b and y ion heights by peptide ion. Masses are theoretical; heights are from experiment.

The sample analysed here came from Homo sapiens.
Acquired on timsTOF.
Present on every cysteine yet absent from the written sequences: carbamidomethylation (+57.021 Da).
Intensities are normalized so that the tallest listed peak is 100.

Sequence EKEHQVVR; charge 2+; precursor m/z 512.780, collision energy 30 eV
373.256; 66 (y3)
501.314; 100 (y4)
524.246; 55 (b4)
638.373; 65 (y5)
652.305; 51 (b5)
767.416; 37 (y6)
850.442; 50 (b7)
895.511; 26 (y7)

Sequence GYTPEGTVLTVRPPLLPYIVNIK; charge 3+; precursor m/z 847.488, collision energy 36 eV
221.092; 54 (b2)
322.140; 62 (b3)
374.240; 86 (y3)
473.308; 25 (y4)
637.841; 54 (b12^2)
706.304; 54 (b7)
711.945; 68 (y12^2)
805.373; 65 (b8)
812.003; 71 (y14^2)
846.508; 53 (y7)
847.977; 46 (b16^2)
868.545; 90 (y15^2)
918.079; 78 (y16^2)
918.457; 45 (b9)
997.114; 48 (y18^2)
1061.635; 68 (y19^2)
1110.162; 100 (y20^2)
1160.686; 32 (y21^2)

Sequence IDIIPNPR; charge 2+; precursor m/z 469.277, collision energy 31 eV
483.267; 89 (y4)
552.339; 63 (b5)
596.352; 86 (y5)
709.436; 100 (y6)
824.462; 24 (y7)

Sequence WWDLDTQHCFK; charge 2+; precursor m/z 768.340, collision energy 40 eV
294.181; 30 (y2)
373.166; 36 (b2)
454.212; 52 (y3)
488.193; 61 (b3)
591.271; 66 (y4)
716.304; 34 (b5)
719.329; 91 (y5)
817.352; 46 (b6)
820.377; 82 (y6)
935.404; 100 (y7)
945.410; 47 (b7)
1048.488; 55 (y8)
1082.469; 58 (b8)
1163.515; 26 (y9)
1242.500; 49 (b9)
1349.594; 27 (y10)

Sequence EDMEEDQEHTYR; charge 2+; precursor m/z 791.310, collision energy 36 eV
338.182; 71 (y2)
439.230; 44 (y3)
505.160; 30 (b4)
576.289; 100 (y4)
634.202; 26 (b5)
705.331; 63 (y5)
749.229; 47 (b6)
833.390; 44 (y6)
877.288; 37 (b7)
948.417; 45 (y7)
1006.331; 23 (b8)
1077.460; 29 (y8)
1143.390; 41 (b9)
1206.502; 37 (y9)

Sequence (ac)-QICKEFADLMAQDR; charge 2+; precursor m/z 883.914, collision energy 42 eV
572.286; 57 (b4)
620.282; 87 (y5)
701.329; 60 (b5)
733.366; 45 (y6)
848.393; 61 (y7)
848.397; 100 (b6)
919.430; 53 (y8)
919.434; 67 (b7)
1147.545; 49 (b9)